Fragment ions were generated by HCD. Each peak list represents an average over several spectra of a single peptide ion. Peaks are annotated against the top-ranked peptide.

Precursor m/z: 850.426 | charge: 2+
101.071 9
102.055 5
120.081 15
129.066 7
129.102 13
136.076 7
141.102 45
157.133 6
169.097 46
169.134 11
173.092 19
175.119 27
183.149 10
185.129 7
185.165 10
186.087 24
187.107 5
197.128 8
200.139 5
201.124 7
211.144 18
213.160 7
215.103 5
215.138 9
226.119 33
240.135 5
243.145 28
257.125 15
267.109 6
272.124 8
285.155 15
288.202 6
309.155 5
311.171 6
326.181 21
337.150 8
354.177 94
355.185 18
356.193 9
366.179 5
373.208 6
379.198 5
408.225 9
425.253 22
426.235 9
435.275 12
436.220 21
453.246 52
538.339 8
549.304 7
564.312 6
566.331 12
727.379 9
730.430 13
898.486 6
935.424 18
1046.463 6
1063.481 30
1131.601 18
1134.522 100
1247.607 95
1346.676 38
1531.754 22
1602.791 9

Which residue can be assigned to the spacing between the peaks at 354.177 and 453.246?
They sit 99.069 apart, and that matches valine (V) (residue mass 99.068).

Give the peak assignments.
175.119 y1 +R
288.202 y2 +L
435.275 y3 +F
564.312 y4 +E
727.379 y5 +Y
935.424 y6 +Y[Nitro]
1063.481 y7 +Q
1134.522 y8 +A
1247.607 y9 +I
1346.676 y10 +V
1531.754 y12 +GQ
1602.791 y13 +A
169.097 b2 +PA
226.119 b3 +G
354.177 b4 +Q
453.246 b5 +V
566.331 b6 +I
1046.463 y7-17
337.150 b4-17
436.220 b5-17
549.304 b6-17
141.102 a2
326.181 a4
425.253 a5
538.339 a6
129.066 int(AG)
157.133 int(IA-28)
185.129 int(IA)
185.165 int(VI-28)
186.087 int(GQ)
213.160 int(VI)
257.125 int(AGQ)
285.155 int(GQV)
356.193 int(AGQV)
101.071 Q immonium
102.055 E immonium
120.081 F immonium
136.076 Y immonium
355.185 b4 iso1

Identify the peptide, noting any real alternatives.
PAGQVIAQY[Nitro]YEFLR - 95% or PAGQVIAQYY[Nitro]EFLR - 5%

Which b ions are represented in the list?
b2, b3, b4, b5 and b6.

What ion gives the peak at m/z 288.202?
The ion y2 accounts for m/z 288.202: the last 2 residues (LR), charge 1+.

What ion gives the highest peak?
m/z 1134.522 is identified as y8, representing the last 8 residues (AQYYEFLR), charge 1+.